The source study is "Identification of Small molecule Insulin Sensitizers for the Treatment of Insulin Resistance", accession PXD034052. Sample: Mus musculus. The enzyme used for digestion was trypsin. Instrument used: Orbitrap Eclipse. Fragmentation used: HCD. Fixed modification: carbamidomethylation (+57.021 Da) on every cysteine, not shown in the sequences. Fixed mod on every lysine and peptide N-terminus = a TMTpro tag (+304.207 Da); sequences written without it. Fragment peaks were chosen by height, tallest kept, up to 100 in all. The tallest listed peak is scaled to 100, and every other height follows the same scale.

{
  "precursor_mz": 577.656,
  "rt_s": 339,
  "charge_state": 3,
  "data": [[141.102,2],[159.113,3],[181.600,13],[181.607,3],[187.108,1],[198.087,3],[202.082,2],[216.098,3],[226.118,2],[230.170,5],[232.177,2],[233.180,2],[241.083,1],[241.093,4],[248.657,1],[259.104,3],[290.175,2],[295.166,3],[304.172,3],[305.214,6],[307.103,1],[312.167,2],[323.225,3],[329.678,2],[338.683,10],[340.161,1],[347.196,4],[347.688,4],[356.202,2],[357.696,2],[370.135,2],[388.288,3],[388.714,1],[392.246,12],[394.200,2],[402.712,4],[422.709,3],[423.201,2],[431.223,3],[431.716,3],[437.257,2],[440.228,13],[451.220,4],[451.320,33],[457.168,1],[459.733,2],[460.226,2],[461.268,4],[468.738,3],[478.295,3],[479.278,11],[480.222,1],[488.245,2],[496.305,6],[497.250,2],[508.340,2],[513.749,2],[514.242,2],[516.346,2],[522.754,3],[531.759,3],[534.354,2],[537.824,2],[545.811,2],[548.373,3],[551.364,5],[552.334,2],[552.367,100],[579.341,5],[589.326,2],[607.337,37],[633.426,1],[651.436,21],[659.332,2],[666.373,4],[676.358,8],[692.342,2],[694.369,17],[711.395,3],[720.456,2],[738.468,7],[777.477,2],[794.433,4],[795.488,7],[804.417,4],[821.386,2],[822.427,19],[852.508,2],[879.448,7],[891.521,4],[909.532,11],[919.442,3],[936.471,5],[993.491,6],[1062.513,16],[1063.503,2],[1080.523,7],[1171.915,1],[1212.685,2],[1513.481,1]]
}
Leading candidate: SSQSQGGGSVTK (confident, 99%)
Molecular formula: C59[13C]14H125N17[15N]4O26; Theoretical neutral mass: 1729.9456 Da; Intensity explained: 69%; Termini: one end was not made by the enzyme
Annotated peaks:
159.113  int(SV-CO)
187.108  int(SV)
198.087  int(SQ-H2O)
202.082  int(GGS)
216.098  int(SQ)
259.104  int(GGGS)
305.214  tag ion
392.246  b1
451.320  y1
461.268  b2-H2O
479.278  b2
534.354  y2-H2O
552.367  y2
579.341  a3
589.326  b3-H2O
607.337  b3
633.426  y3-H2O
651.436  y3
666.373  a4
676.358  b4-H2O
694.369  b4
720.456  y4-H2O
738.468  y4
777.477  y5-H2O
794.433  a5
795.488  y5
804.417  b5-H2O
822.427  b5
852.508  y6
879.448  b6
891.521  y7-H2O
909.532  y7
919.442  b7-NH3
936.471  b7
993.491  b8
1062.513  b9-H2O
1063.503  b9-NH3
1080.523  b9